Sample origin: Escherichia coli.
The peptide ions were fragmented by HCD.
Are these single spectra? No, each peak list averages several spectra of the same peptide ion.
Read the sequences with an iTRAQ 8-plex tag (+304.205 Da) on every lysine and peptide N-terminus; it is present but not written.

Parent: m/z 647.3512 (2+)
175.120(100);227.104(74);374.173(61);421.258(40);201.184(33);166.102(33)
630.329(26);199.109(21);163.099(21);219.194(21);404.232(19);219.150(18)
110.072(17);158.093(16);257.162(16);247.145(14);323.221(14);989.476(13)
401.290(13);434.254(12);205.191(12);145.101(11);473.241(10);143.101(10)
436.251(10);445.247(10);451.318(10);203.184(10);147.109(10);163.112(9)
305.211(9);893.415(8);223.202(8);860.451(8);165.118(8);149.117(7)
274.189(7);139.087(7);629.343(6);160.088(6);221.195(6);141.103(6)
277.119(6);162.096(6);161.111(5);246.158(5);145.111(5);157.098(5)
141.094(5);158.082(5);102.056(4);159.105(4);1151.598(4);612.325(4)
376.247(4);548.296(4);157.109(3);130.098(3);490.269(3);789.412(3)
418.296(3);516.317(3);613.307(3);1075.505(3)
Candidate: EASGEDLLR 99%
Molecular formula: C47[13C]7H92N15[15N]O20
Monoisotopic mass: 1292.6879 Da
Share of listed intensity explained: 21%
Bonds covered: 5 of 8
Peak annotations: y1 (175.12), y1-NH3 (158.09), y3 (401.29), b1 (434.25), cleaved tag (305.21), b6 (893.42), y8 (860.45), imm. E (102.06), y1-H2O (157.11), y7 (789.41), y4 (516.32)